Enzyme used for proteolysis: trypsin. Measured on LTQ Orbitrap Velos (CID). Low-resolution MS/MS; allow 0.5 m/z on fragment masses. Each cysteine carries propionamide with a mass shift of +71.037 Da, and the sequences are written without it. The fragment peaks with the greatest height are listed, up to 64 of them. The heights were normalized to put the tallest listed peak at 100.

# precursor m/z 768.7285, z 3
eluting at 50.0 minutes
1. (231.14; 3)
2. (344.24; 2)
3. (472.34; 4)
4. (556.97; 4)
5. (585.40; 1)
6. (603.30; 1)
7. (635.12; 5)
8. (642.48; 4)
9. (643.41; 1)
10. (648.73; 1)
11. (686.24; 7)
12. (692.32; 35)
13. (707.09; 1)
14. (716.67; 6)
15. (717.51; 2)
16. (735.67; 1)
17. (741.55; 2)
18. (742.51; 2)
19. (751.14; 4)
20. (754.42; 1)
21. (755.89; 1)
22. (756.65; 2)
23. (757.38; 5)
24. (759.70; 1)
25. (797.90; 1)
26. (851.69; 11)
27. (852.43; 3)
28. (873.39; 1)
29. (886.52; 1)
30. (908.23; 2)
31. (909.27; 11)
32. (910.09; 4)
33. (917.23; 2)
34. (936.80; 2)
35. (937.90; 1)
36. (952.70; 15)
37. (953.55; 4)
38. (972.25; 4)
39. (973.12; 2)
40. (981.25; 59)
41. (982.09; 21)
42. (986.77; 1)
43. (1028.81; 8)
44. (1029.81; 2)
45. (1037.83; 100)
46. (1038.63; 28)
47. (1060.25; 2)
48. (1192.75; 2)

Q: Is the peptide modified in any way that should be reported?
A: No, nothing to report.

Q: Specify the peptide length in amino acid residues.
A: Peptide length = 22 residues.

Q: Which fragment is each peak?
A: 472.34: y4+ | 642.48: y6+ +GI | 556.97: y10++ | 635.12: y12++ +GV | 716.67: y13++ +Y | 909.27: y17++ | 952.70: y18++ +S | 981.25: y19++ +G | 1037.83: y20++ +L | 692.32: y20+++ | 231.14: b2+ +TE | 917.23: b18++ | 972.25: y19-H2O++ | 1028.81: y20-H2O++ | 851.69: y16++ or b17-H2O++ | 643.41: y6+ isotope

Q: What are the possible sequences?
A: TELGSDGNVYGVKDQVGIPLDK
ID confidence: almost certain